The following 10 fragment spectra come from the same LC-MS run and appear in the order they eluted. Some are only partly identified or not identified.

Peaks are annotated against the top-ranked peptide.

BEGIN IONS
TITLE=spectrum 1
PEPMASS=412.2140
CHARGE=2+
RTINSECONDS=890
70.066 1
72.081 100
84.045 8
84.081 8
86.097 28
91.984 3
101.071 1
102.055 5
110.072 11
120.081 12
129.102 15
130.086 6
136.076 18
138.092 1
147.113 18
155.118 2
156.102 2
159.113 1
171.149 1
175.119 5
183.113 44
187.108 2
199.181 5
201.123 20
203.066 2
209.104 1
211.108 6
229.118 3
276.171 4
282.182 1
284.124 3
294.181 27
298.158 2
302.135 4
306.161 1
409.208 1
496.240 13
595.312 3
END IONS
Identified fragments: {"147.113": "y1 +K", "294.181": "y2 +F", "409.208": "y3 +D", "496.240": "y4 +S", "595.312": "y5 +V", "298.158": "y5^2", "229.118": "b2 +EV", "129.102": "y1-H2O", "130.086": "y1-NH3", "276.171": "y2-H2O", "211.108": "b2-H2O", "102.055": "a1", "201.123": "a2", "159.113": "internal VS-CO", "187.108": "internal VS", "203.066": "internal SD", "284.124": "internal VSD-H2O", "302.135": "internal VSD", "72.081": "immonium V", "84.045": "immonium E-H2O", "84.081": "immonium K-NH3", "120.081": "immonium F"}
Top hit: EVVSDFK [99%]
Error: +1.4 ppm

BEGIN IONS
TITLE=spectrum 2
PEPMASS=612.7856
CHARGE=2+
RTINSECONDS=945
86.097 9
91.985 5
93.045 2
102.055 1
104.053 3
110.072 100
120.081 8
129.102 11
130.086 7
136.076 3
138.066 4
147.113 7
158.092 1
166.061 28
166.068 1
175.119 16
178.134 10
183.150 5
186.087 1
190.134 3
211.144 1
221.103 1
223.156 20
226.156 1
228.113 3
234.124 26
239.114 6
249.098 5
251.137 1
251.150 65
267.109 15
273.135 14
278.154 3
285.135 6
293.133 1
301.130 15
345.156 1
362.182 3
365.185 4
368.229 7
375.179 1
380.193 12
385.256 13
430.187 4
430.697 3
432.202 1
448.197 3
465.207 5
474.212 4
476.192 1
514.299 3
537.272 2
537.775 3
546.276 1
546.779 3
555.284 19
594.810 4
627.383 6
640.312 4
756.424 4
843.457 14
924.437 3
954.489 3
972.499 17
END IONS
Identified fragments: {"147.113": "y1 +K", "278.154": "y2 +M", "365.185": "y3 +S", "640.312": "y5 +FQ", "924.437": "y7 +FH", "301.130": "b2 +HY", "448.197": "b3 +F", "293.133": "b4^2 +H", "430.697": "b6^2 +FQ", "474.212": "b7^2 +S", "129.102": "y1-H2O", "130.086": "y1-NH3", "430.187": "b3-H2O", "465.207": "b7-H2O^2", "273.135": "a2", "432.202": "internal FHF", "104.053": "immonium M", "110.072": "immonium H", "120.081": "immonium F", "136.076": "immonium Y"}
Top hit: HYFHFQSMK [80%] / anything else [20%]

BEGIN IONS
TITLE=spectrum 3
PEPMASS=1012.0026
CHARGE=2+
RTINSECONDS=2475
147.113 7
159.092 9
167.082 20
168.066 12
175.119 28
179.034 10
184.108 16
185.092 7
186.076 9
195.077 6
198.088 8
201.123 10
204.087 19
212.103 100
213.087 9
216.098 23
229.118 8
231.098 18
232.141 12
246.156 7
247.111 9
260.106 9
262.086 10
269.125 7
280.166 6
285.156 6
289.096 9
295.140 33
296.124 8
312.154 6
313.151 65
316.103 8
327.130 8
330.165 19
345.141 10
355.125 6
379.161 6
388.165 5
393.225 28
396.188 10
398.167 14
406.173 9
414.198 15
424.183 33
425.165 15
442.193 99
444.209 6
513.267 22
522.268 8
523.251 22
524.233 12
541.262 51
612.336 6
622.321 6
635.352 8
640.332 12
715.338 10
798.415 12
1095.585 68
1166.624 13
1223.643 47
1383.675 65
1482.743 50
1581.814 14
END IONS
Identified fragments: {"175.119": "y1 +R", "246.156": "y2 +A", "393.225": "y3 +F", "522.268": "y4 +E", "635.352": "y5 +L", "798.415": "y6 +Y", "1095.585": "y9 +PSI", "1166.624": "y10 +A", "1223.643": "y11 +G", "1383.675": "y12 +C(+57.02)", "1482.743": "y13 +V", "1581.814": "y14 +V", "212.103": "b2 +PN", "313.151": "b3 +T", "442.193": "b4 +E", "541.262": "b5 +V", "640.332": "b6 +V", "195.077": "b2-NH3", "295.140": "b3-H2O", "296.124": "b3-NH3", "424.183": "b4-H2O", "425.165": "b4-NH3", "523.251": "b5-H2O", "524.233": "b5-NH3", "622.321": "b6-H2O", "184.108": "a2", "285.156": "a3", "414.198": "a4", "513.267": "a5", "612.336": "a6", "167.082": "internal PS-H2O", "185.092": "internal PS", "198.088": "internal NT-H2O", "201.123": "internal SI", "213.087": "internal TE-H2O", "216.098": "internal NT", "229.118": "internal EV", "231.098": "internal TE", "260.106": "internal VC(+57.02)", "289.096": "internal C(+57.02)GA", "312.154": "internal TEV-H2O", "327.130": "internal NTE-H2O", "330.165": "internal TEV", "345.141": "internal NTE", "388.165": "internal VC(+57.02)GA", "444.209": "internal NTEV"}
Top hit: PNTEVVC(+57.02)GAPSIYLEFAR [95%]
Error: +1.3 ppm

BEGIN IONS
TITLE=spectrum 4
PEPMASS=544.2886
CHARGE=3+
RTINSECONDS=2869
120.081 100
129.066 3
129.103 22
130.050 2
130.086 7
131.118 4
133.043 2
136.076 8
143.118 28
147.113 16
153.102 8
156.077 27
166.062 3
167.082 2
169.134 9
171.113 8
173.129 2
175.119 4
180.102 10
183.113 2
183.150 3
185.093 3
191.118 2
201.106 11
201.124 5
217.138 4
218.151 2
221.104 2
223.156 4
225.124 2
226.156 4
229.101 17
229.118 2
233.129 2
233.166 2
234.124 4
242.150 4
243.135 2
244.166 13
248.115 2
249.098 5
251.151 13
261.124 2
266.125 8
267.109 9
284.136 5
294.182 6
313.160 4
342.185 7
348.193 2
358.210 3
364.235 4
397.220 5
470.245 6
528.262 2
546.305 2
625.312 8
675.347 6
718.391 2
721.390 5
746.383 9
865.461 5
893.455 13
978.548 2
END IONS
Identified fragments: {"156.077": "y1 +H", "284.136": "y2 +Q", "397.220": "y3 +L", "528.262": "y4 +M", "625.312": "y5 +P", "313.160": "y5^2", "546.305": "b4", "675.347": "b5 +E", "746.383": "b6 +A", "893.455": "b7 +F", "266.125": "y2-H2O", "267.109": "y2-NH3", "470.245": "y8-NH3^2", "191.118": "b3-H2O^2", "718.391": "a6", "865.461": "a7", "201.106": "internal PM-CO", "225.124": "internal LE-H2O", "229.101": "internal PM", "242.150": "internal LQ", "243.135": "internal LE", "342.185": "internal LPM", "120.081": "immonium F"}
Top hit: RLEFEAFLPMLQH [99%]
Error: +6.3 ppm

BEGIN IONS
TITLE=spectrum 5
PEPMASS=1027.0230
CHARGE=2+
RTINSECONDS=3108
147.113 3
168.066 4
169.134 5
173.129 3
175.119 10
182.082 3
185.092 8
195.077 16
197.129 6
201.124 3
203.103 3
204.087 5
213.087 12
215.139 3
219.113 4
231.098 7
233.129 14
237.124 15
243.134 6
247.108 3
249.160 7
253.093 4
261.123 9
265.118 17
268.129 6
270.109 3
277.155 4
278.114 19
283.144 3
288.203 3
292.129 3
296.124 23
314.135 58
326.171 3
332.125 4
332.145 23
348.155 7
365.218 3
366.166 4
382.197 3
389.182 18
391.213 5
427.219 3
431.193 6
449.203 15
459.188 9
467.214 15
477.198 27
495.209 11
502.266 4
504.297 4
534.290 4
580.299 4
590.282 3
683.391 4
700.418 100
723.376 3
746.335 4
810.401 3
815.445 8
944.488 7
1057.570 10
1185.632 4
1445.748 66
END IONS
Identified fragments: {"175.119": "y1 +R", "288.203": "y2 +L", "391.213": "y3 +C", "504.297": "y4 +L", "700.418": "y6 +PV", "815.445": "y7 +D", "944.488": "y8 +E", "1057.570": "y9 +L", "1185.632": "y10 +Q", "1445.748": "y12 +PY", "723.376": "y12^2", "231.098": "b2 +ET", "332.145": "b3 +T", "495.209": "b4 +Y", "683.391": "y6-NH3", "213.087": "b2-H2O", "314.135": "b3-H2O", "477.198": "b4-H2O", "590.282": "b5-H2O", "203.103": "a2", "467.214": "a4", "169.134": "internal PV-CO", "197.129": "internal PV", "215.139": "internal LE-CO", "233.129": "internal PY-CO", "237.124": "internal TY-CO", "243.134": "internal LE", "247.108": "internal TY-H2O", "249.160": "internal YI-CO", "261.123": "internal PY", "265.118": "internal TY", "277.155": "internal YI", "292.129": "internal YQ", "348.155": "internal TTY-H2O", "366.166": "internal TTY", "389.182": "internal PYQ", "502.266": "internal IPYQ", "746.335": "internal PYQLED"}
Top hit: ETTYIPYQLEDPVLCLR [99%]
Error: +3.7 ppm

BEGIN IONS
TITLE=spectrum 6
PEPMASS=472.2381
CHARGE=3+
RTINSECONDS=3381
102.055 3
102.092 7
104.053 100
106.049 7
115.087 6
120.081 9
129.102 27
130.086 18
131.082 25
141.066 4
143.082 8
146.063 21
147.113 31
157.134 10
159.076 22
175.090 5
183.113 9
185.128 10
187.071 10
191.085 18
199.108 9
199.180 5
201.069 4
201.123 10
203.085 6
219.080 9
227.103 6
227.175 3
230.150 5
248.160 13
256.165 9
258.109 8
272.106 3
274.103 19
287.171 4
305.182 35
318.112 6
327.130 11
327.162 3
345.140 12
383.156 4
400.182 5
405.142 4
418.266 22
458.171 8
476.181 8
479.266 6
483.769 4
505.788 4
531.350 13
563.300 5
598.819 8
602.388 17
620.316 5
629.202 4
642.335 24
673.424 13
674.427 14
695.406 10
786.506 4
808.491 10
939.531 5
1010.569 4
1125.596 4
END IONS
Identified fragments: no assignments
Top hit: no confident match

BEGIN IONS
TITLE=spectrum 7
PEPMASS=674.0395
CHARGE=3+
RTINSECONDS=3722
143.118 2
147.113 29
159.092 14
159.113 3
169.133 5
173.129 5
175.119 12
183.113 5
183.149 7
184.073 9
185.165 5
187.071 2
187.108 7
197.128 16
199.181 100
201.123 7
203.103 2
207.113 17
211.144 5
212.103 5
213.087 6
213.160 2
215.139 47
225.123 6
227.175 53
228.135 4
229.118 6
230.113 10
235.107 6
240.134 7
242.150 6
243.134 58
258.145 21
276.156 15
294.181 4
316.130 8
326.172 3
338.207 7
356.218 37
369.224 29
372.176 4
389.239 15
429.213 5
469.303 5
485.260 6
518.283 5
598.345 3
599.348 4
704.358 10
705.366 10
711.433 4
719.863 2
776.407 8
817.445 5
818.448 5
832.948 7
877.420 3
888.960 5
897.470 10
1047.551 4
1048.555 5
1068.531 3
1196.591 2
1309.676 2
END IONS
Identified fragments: no assignments
Top hit: unknown

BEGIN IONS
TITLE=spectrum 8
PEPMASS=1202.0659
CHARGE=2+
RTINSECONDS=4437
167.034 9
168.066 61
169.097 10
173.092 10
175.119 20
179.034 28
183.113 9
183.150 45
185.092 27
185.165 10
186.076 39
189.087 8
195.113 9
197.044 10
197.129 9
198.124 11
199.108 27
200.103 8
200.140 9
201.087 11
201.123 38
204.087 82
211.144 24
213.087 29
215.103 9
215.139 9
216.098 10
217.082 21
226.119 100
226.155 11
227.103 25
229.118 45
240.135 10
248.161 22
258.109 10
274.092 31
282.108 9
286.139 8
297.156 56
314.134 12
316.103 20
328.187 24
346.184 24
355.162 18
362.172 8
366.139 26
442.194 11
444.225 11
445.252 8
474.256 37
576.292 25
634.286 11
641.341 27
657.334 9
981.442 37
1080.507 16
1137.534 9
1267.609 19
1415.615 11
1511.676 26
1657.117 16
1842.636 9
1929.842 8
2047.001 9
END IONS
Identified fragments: {"175.119": "y1 +R", "346.184": "y3 +NG", "445.252": "y4 +V", "576.292": "y5 +M", "981.442": "y8 +FEE", "1080.507": "y9 +V", "1511.676": "y12 +NMW", "229.118": "b2 +LD", "328.187": "b3 +V", "201.123": "a2"}
Top hit: LDVFDTTVNMWVFEEMVNGR picked at isotope +1 [90%]

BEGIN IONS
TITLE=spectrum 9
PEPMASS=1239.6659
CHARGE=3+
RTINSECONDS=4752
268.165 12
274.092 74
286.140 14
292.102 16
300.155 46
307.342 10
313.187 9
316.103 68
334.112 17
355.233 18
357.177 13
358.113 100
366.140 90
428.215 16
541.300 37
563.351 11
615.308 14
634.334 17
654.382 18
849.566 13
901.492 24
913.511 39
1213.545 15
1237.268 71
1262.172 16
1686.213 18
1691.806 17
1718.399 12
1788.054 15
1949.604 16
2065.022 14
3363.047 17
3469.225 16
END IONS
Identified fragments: {"634.334": "y5", "901.492": "y8 +PAV", "1691.806": "y16", "300.155": "b3 +DAI", "428.215": "b4 +Q", "541.300": "b5 +L", "654.382": "b6 +I"}
Top hit: DAIQLIIQIAAANGIGHLVIGQ(+0.98)DGIMSTPAVSC(+57.02)VIR picked at isotope +1 [35%] / DAIQLIIQIAAAN(+0.98)GIGHLVIGQDGIMSTPAVSC(+57.02)VIR picked at isotope +1 [20%] / anything else [45%]

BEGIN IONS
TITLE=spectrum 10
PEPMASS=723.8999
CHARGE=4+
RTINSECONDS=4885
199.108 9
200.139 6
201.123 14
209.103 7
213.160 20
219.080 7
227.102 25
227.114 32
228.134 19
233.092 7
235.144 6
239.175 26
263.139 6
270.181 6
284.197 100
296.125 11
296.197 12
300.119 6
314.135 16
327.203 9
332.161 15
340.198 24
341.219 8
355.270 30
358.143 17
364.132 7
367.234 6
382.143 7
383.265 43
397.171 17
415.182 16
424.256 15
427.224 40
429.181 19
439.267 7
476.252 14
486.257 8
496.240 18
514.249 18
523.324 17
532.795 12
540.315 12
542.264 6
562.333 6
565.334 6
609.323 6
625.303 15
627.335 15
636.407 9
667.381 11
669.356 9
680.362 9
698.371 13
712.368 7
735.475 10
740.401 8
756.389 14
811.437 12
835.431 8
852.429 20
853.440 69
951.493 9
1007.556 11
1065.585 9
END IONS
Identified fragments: {"227.114": "y2 +AH", "340.198": "y3 +I", "439.267": "y4 +V", "540.315": "y5 +T", "669.356": "y6 +E", "756.389": "y7 +S", "853.440": "y8 +P", "427.224": "y8^2", "284.197": "b3 +LAV", "383.265": "b4 +V", "740.401": "b7 +PEM", "811.437": "b8 +A", "1007.556": "b10 +PV", "209.103": "y2-H2O", "835.431": "y8-H2O", "355.270": "a4", "270.181": "internal AVV", "296.125": "internal PSE-H2O", "296.197": "internal VVP", "314.135": "internal PSE", "327.203": "internal VVQ", "332.161": "internal SML", "341.219": "internal QVL", "358.143": "internal PEM", "364.132": "internal YSM-H2O", "367.234": "internal AVVP", "382.143": "internal YSM", "415.182": "internal PSET", "424.256": "internal PVVQ", "429.181": "internal PEMA", "514.249": "internal PSETV", "523.324": "internal PVVQV", "625.303": "internal PEMAPV", "627.335": "internal PSETVI", "636.407": "internal PVVQVL"}
Top hit: LAVVPEMAPVVQVLVYSMLPSETVIAH [90%]
Error: +5.7 ppm

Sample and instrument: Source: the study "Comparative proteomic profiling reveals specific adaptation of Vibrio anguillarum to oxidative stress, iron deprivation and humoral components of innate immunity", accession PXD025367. The sample: organism: Vibrio anguillarum. Proteins were digested with trypsin. Instrument: Q Exactive; fragmentation: HCD.